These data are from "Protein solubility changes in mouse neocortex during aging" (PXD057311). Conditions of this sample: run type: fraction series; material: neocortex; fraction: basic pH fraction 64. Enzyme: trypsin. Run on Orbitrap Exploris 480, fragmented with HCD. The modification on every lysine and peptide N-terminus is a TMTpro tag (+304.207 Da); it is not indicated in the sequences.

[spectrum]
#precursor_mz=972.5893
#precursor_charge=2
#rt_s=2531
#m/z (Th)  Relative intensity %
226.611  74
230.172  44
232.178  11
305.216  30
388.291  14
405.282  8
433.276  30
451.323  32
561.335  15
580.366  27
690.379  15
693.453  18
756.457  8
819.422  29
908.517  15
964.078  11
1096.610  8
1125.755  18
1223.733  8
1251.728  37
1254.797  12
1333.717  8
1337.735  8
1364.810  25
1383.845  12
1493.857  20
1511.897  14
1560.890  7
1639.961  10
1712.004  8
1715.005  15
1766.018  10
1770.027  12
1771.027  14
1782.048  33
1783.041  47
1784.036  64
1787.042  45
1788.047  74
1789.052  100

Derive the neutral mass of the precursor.
1943.164 Da, calculated as (m/z − 1.00728) × 2.

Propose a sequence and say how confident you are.
QQEEKIEK (confidence 0.99)

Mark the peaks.
1251.728: b5 | 451.323: y1 | 433.276: b1 | 305.216: whole tag | 819.422: b4 | 580.366: y2 | 1364.810: b6 | 1493.857: b7 | 1125.755: y4 | 693.453: y3 | 690.379: b3 | 561.335: b2 | 1511.897: y7 | 1383.845: y6 | 1254.797: y5 | 964.078: p-NH3 2+ | 405.282: a1 | 1223.733: a5 | 756.457: y7 2+

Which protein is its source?
Tubulin-specific chaperone A (Tbca, P48428), residues 32 to 39.

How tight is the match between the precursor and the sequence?
Expected m/z 972.5827; deviation +6.7 ppm.

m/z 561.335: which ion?
The peak at m/z 561.335 belongs to b2, i.e. the first 2 residues (QQ), charge 1+.